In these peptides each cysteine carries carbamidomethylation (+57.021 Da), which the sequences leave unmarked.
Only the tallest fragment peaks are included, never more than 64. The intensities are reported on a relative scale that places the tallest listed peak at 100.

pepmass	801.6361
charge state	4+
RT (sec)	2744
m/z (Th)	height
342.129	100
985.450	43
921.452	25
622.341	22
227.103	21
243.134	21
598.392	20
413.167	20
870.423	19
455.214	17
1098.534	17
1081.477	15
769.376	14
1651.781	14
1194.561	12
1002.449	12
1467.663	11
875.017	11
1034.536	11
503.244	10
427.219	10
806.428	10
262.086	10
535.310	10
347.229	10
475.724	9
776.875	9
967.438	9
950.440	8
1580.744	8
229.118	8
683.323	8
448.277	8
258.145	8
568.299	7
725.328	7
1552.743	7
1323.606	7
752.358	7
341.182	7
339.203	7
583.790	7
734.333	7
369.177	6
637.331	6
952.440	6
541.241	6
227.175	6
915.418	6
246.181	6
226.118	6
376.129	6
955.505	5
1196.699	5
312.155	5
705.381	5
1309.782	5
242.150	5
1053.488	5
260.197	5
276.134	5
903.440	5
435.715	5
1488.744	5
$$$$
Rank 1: LEEFRQM(ox)MIESGIAPEDLLDTM(ox)SSTTVK (near certain)
Molecular formula: C135H223N33O50S3
Backbone bonds with an ion: 17 of 27
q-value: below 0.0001
Protein: DNA-binding protein (VSAL_I2145, B6EIG2)
Location: 61-88
Observed mass: 3202.515 Da
Order not shown by the fragments: L1-E2, E3-M7, S11-G12, P15-L18, V27-K28
Annotated peaks: 342.129 int(PED); 985.450 y9; 921.452 y9-64; 622.341 y6; 227.103 int(PE); 243.134 b2; 413.167 int(APED); 870.423 y8; 455.214 int(PEDL); 1098.534 y10; 1081.477 b8; 769.376 y7; 1651.781 b14; 1194.561 b9; 1467.663 b12; 1034.536 y10-64; 806.428 y8-64; 535.310 y5; 347.229 y3; 475.724 b7(2+); 776.875 y14(2+); 967.438 y9-18; 950.440 b7; 1580.744 b13; 229.118 int(DL); 683.323 int(PEDLLD); 448.277 y4; 258.145 int(SGI); 568.299 int(PEDLL); 725.328 b12-18(2+); 1552.743 y14; 1323.606 b10; 339.203 int(GIAP); 734.333 b12(2+); 541.241 b8(2+); 227.175 int(LL); 246.181 y2; 705.381 y7-64; 242.150 int(GIA); 1053.488 b18(2+); 435.715 y8(2+); 1488.744 y14-64

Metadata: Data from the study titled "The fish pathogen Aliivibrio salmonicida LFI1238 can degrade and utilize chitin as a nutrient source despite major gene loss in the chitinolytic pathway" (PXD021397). The material is from Aliivibrio salmonicida LFI1238. The digestion used trypsin. Instrument: Q Exactive; fragmentation: HCD.